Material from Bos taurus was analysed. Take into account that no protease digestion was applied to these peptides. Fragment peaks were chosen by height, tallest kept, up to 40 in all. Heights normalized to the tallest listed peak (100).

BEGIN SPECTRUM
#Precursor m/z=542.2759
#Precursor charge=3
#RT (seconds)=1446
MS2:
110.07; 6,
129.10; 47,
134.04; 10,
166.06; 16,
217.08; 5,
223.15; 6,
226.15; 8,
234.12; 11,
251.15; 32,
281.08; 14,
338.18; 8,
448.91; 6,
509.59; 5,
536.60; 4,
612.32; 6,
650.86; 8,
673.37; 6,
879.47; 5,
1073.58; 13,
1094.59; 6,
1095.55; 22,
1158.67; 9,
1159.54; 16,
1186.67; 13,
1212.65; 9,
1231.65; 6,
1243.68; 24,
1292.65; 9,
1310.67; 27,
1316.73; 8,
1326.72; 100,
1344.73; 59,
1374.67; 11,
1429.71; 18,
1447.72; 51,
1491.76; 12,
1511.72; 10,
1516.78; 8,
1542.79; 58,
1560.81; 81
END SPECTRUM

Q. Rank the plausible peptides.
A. IHSKPPREQLGTM(+15.99)D, probability 0.99

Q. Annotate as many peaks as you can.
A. y1+ = 134.04, y2+ = 281.08, y10+ = 1159.54, y12+ = 1374.67, y13+ = 1511.72, b2+ = 251.15, b3+ = 338.18, b9+ = 1073.58, b10+ = 1186.67, b11+ = 1243.68, b12+ = 1344.73, b13+ = 1491.76, y2-CH4SO+ = 217.08, y12-CH4SO+ = 1310.67, y13-CH4SO+ = 1447.72, b12-H2O+ = 1326.72, a2+ = 223.15, a10+ = 1158.67, a12+ = 1316.73, p-NH3+++ = 536.60, KP internal = 226.15, immonium H = 110.07